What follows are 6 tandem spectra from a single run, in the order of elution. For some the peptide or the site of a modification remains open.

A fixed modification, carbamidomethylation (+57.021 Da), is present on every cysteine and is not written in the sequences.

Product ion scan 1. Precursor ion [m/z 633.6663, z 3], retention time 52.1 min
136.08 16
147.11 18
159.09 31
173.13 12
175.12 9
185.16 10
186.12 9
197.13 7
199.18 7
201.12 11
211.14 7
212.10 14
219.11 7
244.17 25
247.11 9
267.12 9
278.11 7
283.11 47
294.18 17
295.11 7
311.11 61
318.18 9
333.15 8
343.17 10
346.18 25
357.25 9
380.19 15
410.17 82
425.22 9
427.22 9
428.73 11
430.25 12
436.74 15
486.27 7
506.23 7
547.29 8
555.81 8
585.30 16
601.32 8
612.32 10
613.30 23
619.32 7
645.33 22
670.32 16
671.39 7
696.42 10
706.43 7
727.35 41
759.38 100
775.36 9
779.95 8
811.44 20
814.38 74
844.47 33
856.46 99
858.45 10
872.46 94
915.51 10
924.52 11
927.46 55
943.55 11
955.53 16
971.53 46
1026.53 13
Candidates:
1. RPLYDNIVLSGGSTMFK isolated at M+1 (prob. 0.99)
Species: Psylliodes chrysocephalus
Fragment assignments: y1 (147.11); y2 (294.18); y3 (425.22); y5 (613.30); y6 (670.32); y7 (727.35); y8 (814.38); y9 (927.46); y10 (1026.53); b5 (645.33); b6 (759.38); b6^2 (380.19); b7 (872.46); b7^2 (436.74); b8 (971.53); b8^2 (486.27); b3-H2O^2 (175.12); a7 (844.47); internal LS-CO (173.13); internal LS (201.12); internal PL (211.14); Imm-Y (136.08)

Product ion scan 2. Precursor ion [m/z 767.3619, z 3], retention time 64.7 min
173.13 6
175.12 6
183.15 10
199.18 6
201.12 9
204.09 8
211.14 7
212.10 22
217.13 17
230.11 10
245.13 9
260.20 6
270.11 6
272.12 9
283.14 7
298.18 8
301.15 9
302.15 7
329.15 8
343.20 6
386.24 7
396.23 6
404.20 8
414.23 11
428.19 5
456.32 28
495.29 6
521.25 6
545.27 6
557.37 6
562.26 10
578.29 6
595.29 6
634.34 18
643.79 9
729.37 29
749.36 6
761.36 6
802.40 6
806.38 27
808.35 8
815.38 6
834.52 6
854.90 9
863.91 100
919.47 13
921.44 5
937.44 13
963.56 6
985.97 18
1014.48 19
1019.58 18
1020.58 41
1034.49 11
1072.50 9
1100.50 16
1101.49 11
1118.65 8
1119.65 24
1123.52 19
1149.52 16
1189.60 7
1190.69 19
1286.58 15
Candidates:
1. VGDGPFPTELHDDIGDLMQSR isolated at M+1 (prob. 0.99)
Species: Psylliodes chrysocephalus
Fragment assignments: y1 (175.12); y4 (521.25); y5 (634.34); y6 (749.36); y7 (806.38); y8 (919.47); y9 (1034.49); y10 (1149.52); y11 (1286.58); y11^2 (643.79); y14^2 (815.38); y15^2 (863.91); y16^2 (937.44); y17^2 (985.97); y18^2 (1014.48); y20^2 (1100.50); b3 (272.12); b4 (329.15); y2-NH3 (245.13); y15-H2O^2 (854.90); a4 (301.15); prec-NH3^3 (761.36); internal DGP (270.11); internal GPF (302.15); internal PTELH (578.29)

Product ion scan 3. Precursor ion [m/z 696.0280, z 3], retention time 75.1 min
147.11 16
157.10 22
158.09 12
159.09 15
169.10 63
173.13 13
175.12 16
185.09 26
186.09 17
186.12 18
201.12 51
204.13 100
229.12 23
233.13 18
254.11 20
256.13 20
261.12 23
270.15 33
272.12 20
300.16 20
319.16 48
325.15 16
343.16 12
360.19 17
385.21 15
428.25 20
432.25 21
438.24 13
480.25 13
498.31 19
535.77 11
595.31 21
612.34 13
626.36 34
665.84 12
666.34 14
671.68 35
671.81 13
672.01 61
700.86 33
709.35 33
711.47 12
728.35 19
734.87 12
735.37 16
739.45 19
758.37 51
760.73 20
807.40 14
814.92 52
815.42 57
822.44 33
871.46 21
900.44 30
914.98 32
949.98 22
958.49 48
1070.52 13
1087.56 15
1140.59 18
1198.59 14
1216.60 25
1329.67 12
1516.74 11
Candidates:
1. APSSLLDALEQHLNYLDGK isolated at M+2 (prob. 0.99)
Species: Psylliodes chrysocephalus
Fragment assignments: y1 (147.11); y2 (204.13); y3 (319.16); y4 (432.25); y5 (595.31); y6 (709.35); y7 (822.44); y8^2 (480.25); y9 (1087.56); y10 (1216.60); y12^2 (700.86); y13^2 (758.37); y14^2 (814.92); y15^2 (871.46); y16^2 (914.98); y17^2 (958.49); y18^3 (671.68); b2 (169.10); b3 (256.13); b4 (343.16); y2-H2O (186.12); y9-NH3 (1070.52); y9-NH3^2 (535.77); y10-H2O (1198.59); y17-NH3^2 (949.98); b4-H2O (325.15); b5-H2O (438.24); b7-H2O (666.34); internal PS-CO (157.10); internal SL-CO (173.13); internal PS (185.09); internal SL (201.12); internal LD (229.12); internal PSS-H2O (254.11); internal PSS (272.12); internal LDA (300.16); internal PSSL (385.21); y18^3+i (672.01); y14^2+i (815.42)

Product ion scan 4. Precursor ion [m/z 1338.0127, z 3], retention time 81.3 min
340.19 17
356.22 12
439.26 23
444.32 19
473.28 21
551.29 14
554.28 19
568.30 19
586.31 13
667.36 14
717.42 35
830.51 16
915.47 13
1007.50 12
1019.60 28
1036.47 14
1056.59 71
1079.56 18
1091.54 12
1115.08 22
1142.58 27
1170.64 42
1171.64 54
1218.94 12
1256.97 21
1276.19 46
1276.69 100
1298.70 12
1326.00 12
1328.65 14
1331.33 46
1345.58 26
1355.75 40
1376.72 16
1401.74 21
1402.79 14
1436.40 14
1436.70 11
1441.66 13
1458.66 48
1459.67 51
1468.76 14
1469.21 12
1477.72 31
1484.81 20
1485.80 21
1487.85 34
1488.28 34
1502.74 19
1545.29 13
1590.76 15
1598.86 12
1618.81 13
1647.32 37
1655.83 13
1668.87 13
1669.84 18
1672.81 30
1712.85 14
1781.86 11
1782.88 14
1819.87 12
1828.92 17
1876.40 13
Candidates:
1. ELLTEMGFDGDHIPIIAGSALCALEGKN(deam)PEIGSEAILK isolated at M+2 (prob. 0.90)
Species: Psylliodes chrysocephalus
Fragment assignments: y4 (444.32); y7 (717.42); y8 (830.51); y10 (1056.59); y11 (1171.64); y14 (1485.80); y15 (1598.86); y17^2 (915.47); y21^2 (1079.56); y22^2 (1115.08); y25^2 (1276.69); y27^2 (1401.74); y30^2 (1545.29); y31^2 (1618.81); y33^2 (1712.85); y35^3 (1218.94); b3 (356.22); b5 (586.31); b9 (1036.47); b12 (1345.58); b13 (1458.66); b16 (1781.86); b28^2 (1477.72); b30^2 (1590.76); b31^2 (1647.32); y14-NH3 (1468.76); b4-H2O (439.26); b5-H2O (568.30); b28-NH3^2 (1469.21); prec-H2O^3 (1331.33); internal PEI (340.19); b13+i (1459.67); b16+i (1782.88)

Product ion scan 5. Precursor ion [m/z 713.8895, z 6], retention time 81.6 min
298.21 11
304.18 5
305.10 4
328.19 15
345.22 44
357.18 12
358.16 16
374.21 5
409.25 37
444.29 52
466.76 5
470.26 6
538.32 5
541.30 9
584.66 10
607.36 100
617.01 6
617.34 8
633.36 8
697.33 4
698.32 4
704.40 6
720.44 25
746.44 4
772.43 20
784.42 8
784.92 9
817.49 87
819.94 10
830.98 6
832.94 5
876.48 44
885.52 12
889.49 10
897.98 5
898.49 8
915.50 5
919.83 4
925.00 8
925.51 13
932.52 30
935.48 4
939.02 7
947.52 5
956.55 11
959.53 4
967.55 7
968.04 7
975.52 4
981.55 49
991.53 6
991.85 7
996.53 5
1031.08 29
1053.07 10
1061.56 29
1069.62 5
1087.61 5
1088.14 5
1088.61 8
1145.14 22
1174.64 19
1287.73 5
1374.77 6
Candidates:
1. LALYTALAGIKPHECLPIVLDVGTNNQSLLEDPLYVGLR isolated at M+2 (prob. 0.40)
2. LALYTALAGIKPHECLPIVLDVGTNN(deam)QSLLEDPLYVGLR isolated at M+1 (prob. 0.25)
3. LALYTALAGIKPHECLPIVLDVGTN(deam)NQSLLEDPLYVGLR isolated at M+1 (prob. 0.25)
4. LALYTALAGIKPHECLPIVLDVGTNNQ(deam)SLLEDPLYVGLR isolated at M+1 (prob. 0.05)
The 1 Da shift has two readings: isotope or deamidation.
Species: Psylliodes chrysocephalus
Fragment assignments, assuming the first: y3 (345.22); y4 (444.29); y5 (607.36); y5^2 (304.18); y6 (720.44); y7^2 (409.25); y8 (932.52); y8^2 (466.76); y9 (1061.56); y10 (1174.64); y11 (1287.73); y12 (1374.77); b3 (298.21); b6 (633.36); b7 (746.44); b8 (817.49); b15^2 (819.94); b16^2 (876.48); b16^3 (584.66); b17^2 (925.00); b17^3 (617.01); b18^2 (981.55); b19^2 (1031.08); b20^2 (1087.61); b21^2 (1145.14); b26^3 (925.51); y8-NH3 (915.50); internal VLD (328.19); internal LED (358.16); internal PLY (374.21); internal PIVLD (538.32); b17^3+i (617.34)

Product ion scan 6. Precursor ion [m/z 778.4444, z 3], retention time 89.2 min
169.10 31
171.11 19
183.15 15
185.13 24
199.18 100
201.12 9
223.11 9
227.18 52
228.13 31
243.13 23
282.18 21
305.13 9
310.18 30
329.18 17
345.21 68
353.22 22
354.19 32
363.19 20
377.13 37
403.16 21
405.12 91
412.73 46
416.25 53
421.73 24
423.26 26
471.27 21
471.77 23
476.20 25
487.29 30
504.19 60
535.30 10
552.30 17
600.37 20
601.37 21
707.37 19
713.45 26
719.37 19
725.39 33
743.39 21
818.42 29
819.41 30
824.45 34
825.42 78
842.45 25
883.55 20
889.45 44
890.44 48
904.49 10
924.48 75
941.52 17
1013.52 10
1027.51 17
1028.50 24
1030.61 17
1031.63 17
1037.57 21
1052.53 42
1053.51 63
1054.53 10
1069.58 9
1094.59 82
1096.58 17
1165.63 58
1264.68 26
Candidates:
1. IIPAIATTTSVVAGLVCLELYK isolated at M+1 (prob. 0.90)
Species: Psylliodes chrysocephalus
Fragment assignments: y2 (310.18); y3 (423.26); y4 (552.30); y6 (825.42); y7 (924.48); y8 (1037.57); y9 (1094.59); y10 (1165.63); y11 (1264.68); b2 (227.18); y17-NH3^2 (904.49); a2 (199.18); internal VAG (228.13); internal IPA (282.18); internal PAIA (353.22); internal CLE (403.16)

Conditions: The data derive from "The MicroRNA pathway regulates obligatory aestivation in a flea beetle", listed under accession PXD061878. Biological source: Psylliodes chrysocephalus. The sample: material: whole body, adult females (pool of 4). Enzyme used for proteolysis: trypsin. MS2 spectra: HCD, acquired on Q Exactive.